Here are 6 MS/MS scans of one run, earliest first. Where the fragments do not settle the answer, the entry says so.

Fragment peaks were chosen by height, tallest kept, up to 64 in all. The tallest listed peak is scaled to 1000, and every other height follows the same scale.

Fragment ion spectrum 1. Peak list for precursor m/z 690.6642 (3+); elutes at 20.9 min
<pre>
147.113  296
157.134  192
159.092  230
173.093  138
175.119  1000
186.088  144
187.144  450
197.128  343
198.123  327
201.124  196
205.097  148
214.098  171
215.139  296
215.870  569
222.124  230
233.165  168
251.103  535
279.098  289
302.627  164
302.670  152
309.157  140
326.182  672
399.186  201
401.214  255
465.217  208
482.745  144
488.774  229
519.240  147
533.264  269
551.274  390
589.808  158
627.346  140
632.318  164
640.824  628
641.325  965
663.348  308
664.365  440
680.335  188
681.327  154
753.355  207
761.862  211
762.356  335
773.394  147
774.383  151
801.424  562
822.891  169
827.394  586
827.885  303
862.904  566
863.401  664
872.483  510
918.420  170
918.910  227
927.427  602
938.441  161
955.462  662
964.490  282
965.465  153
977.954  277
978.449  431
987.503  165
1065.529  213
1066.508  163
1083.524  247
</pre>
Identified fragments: 175.119 y1, 187.144 a2, 197.128 b2-18, 215.139 b2, 753.355 y11-17(2+), 761.862 y11(2+), 762.356 y11(2+) iso1, 827.394 y12(2+), 862.904 y13(2+), 863.401 y13(2+) iso1, 918.420 y14-18(2+), 918.910 y14-17(2+), 927.427 y14(2+), 977.954 y15(2+), 978.449 y15(2+) iso1
Top candidate: LTEAMQQYEEEERQKR picked at isotope +2 (confidence 90%)
Chemical formula: C85H138N26O32S
Intensity explained: 32%

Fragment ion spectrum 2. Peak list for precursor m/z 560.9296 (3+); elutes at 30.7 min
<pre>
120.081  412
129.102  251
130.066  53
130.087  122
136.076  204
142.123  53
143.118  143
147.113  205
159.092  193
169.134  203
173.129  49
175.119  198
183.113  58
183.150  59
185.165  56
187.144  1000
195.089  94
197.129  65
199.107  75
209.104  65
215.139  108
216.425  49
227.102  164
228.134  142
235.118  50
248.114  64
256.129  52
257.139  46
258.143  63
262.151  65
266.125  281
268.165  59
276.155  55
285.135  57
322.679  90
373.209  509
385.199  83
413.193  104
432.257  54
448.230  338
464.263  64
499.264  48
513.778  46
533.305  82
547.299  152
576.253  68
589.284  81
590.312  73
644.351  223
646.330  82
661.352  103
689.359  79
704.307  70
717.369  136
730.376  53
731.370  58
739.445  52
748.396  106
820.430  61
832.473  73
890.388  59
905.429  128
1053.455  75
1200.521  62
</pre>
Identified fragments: 120.081 immonium F, 129.102 y1-18, 130.066 y2-17(2+), 130.087 y1-17, 136.076 immonium Y, 147.113 y1, 159.092 immonium W, 187.144 a2, 195.089 internal GH, 197.129 b2-18, 199.107 internal PE-28, 215.139 b2, 227.102 internal PE, 257.139 internal HF-28, 258.143 y2-18, 266.125 internal AGH, 268.165 b3-18, 276.155 y2, 285.135 internal HF, 373.209 y3, 413.193 internal AGHF, 589.284 y5, 704.307 y6, 890.388 y7, 1053.455 y8, 1200.521 y9
Top candidate: TLAGHFYWDTDPEK picked at isotope +1 (confidence 99%)
Chemical formula: C78H106N18O24
Intensity explained: 56%

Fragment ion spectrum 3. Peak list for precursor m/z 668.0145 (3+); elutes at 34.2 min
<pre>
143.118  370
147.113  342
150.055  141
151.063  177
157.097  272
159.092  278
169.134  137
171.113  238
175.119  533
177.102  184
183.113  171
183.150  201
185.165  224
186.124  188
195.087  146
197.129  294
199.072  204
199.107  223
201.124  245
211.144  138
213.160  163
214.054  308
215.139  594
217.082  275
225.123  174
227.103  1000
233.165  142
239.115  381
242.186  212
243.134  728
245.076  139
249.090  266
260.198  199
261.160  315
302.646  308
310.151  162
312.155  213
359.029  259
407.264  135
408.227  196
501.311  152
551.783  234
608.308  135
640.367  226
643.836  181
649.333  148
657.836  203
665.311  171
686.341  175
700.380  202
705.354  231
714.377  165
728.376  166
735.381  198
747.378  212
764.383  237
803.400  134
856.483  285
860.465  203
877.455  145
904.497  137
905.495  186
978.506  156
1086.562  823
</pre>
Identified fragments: 227.103 y2-18, 242.186 b2, 608.308 b10(2+), 649.333 b11-17(2+), 657.836 b11(2+), 714.377 b12(2+), 728.376 b6, 856.483 b7
Top candidate: IKDEIEKMNNVLEISEP picked at isotope +1 (confidence 75%); none of these (confidence 25%)

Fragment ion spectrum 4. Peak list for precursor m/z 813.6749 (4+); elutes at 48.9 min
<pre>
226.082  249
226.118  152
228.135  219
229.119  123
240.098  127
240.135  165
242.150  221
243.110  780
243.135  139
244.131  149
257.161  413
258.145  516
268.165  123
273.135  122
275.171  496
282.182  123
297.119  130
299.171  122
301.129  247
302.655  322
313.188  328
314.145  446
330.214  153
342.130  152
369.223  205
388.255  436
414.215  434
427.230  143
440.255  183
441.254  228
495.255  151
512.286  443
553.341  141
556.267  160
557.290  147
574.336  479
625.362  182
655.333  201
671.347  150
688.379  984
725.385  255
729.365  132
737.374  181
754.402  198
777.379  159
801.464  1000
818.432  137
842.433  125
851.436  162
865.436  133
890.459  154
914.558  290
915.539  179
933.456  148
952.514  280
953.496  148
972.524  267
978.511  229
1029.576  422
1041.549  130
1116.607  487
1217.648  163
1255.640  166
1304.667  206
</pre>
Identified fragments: 228.135 internal LN, 229.119 internal LD, 242.150 internal QL, 243.110 internal NQ, 243.135 internal LE, 244.131 internal DK, 257.161 y2-18, 258.145 y2-17, 273.135 internal NW-28, 275.171 y2, 301.129 internal NW, 313.188 b3, 314.145 internal NQA, 388.255 y3, 414.215 internal LNW, 427.230 internal NQAL, 441.254 b4, 495.255 b5-17, 512.286 b5, 574.336 y4, 625.362 b6, 671.347 y5-17, 688.379 y5, 737.374 b7-17, 754.402 b7, 801.464 y6, 914.558 y7, 1029.576 y8, 1116.607 y9, 1217.648 y10, 1304.667 y11
Top candidate: VVNQALESSQLLDKYEQSTSDLLNWIQK picked at isotope +2 (confidence 98%)
Chemical formula: C143H229N37O49
Intensity explained: 66%

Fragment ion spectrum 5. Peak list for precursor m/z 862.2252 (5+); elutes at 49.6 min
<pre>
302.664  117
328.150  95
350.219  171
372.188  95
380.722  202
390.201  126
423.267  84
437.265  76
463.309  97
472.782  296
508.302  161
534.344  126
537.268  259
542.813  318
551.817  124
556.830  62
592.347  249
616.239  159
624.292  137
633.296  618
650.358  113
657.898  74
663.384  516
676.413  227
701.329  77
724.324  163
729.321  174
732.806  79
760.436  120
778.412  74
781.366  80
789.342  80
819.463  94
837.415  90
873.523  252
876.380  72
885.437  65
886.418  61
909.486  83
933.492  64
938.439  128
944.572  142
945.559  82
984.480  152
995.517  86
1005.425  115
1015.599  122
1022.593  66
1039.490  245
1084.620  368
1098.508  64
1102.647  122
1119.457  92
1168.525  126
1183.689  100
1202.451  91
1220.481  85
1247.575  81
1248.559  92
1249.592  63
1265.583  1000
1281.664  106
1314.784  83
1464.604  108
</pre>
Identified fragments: 328.150 internal PET, 350.219 b3, 372.188 y3-18, 380.722 b7(2+), 390.201 y3, 437.265 b8(2+), 463.309 b4, 472.782 b9(2+), 508.302 b10(2+), 534.344 b5, 537.268 y4, 542.813 b11-18(2+), 551.817 b11(2+), 592.347 b12-18(2+), 616.239 internal PETC[Carbamidomethyl]Q, 624.292 y10-18(2+), 633.296 y10(2+), 650.358 y5, 657.898 b13(2+), 663.384 b6, 729.321 internal PETC[Carbamidomethyl]QI, 760.436 b7, 778.412 y6, 873.523 b8, 938.439 y7, 944.572 b9, 1015.599 b10, 1039.490 y8, 1084.620 b11-18, 1168.525 y9, 1183.689 b12-18, 1247.575 y10-18, 1248.559 y10-17, 1265.583 y10, 1314.784 b13
Top candidate: VLHLAEPIAASVLYVNGC[Carbamidomethyl]LMHYDQTMIPETC[Carbamidomethyl]QIFENK picked at isotope +2 (confidence 80%); VLHLAEPIAASVLYVN[Deamidated]GC[Carbamidomethyl]LMHYDQTMIPETC[Carbamidomethyl]QIFENK picked at isotope +1 (confidence 15%)
Either deamidation, or the instrument picked a heavier isotope.

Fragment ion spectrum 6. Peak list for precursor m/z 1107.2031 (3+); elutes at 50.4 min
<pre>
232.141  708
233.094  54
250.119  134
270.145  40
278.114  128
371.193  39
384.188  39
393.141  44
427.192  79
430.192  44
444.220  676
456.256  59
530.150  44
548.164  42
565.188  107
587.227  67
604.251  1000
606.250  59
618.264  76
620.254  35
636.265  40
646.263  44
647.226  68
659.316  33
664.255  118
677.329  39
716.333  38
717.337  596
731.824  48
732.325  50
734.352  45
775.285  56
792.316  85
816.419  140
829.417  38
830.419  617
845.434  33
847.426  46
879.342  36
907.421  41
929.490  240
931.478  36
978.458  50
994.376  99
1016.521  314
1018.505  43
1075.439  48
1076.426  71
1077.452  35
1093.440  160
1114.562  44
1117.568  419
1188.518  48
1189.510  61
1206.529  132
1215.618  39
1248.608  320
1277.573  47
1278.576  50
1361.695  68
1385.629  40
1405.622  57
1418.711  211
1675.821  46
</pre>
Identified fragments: 232.141 y2, 250.119 a2, 278.114 b2, 393.141 b3, 427.192 y4-17, 430.192 internal DVQS, 444.220 y4, 548.164 b5-17, 565.188 b5, 587.227 y5-17, 604.251 y5, 636.265 a6, 647.226 b6-17, 664.255 b6, 717.337 y6, 775.285 b7-17, 792.316 b7, 830.419 y7, 879.342 b8, 929.490 y8, 994.376 b9, 1016.521 y9, 1075.439 b10-18, 1076.426 b10-17, 1093.440 b10, 1117.568 y10, 1188.518 b11-18, 1189.510 b11-17, 1206.529 b11, 1277.573 b12, 1278.576 b12 iso1, 1405.622 b13
Top candidate: NYDGDVQSDVIAQGYGSLGLM[Oxidation]TSVLLC[Carbamidomethyl]PDGR picked at isotope +3 (confidence 90%)
Chemical formula: C140H222N38O51S2
Intensity explained: 76%

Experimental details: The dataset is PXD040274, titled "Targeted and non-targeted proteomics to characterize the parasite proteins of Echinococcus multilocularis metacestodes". Organism: Echinococcus multilocularis. The sample: material: metacestode vesicle tissue; method: nanoLC C18, Q Exactive, data-dependent label-free. Enzyme: trypsin. The experiment used HCD for fragmentation.